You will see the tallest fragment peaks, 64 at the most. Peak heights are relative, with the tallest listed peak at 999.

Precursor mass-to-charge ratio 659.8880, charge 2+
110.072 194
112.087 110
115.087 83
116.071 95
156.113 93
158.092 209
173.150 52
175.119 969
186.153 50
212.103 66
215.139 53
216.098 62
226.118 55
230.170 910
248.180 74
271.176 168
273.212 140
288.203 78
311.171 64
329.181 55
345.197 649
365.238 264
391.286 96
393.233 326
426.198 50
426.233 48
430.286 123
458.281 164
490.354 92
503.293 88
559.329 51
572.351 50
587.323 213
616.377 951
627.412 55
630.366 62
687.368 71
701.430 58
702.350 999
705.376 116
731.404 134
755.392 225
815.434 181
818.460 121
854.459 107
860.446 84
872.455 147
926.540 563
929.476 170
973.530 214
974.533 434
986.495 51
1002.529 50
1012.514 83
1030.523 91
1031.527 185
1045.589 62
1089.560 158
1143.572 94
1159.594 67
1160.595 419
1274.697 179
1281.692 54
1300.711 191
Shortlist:
1) (tmt)-YPQSLINVR 99%
Modifications: a TMT 6/10/11-plex tag on the N-terminus
Chemical formula: C57[13C]4H100N15[15N]O16
Intensity explained: 32%
Bond coverage: 6 of 8
Organism: Staphylococcus aureus
Order taken from the database: P2-Q3, I6-N7
Annotation:
175.12: y1
230.17: whole tag
926.54: y8
393.23: b1
365.24: a1
158.09: y1-NH3
818.46: b5
705.38: b4
112.09: imm(R-NH3)
687.37: b4-H2O
311.17: internal QSL-H2O
1045.59: b7
701.43: y6
329.18: internal QSL
426.23: internal PQSL

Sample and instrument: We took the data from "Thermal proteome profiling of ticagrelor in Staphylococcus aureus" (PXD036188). Material from Staphylococcus aureus was analysed. Conditions of this sample: tmt mix: ticagrelor doses and temperatures (2D thermal proteome profiling). Digestion: trypsin. Spectra from Q Exactive.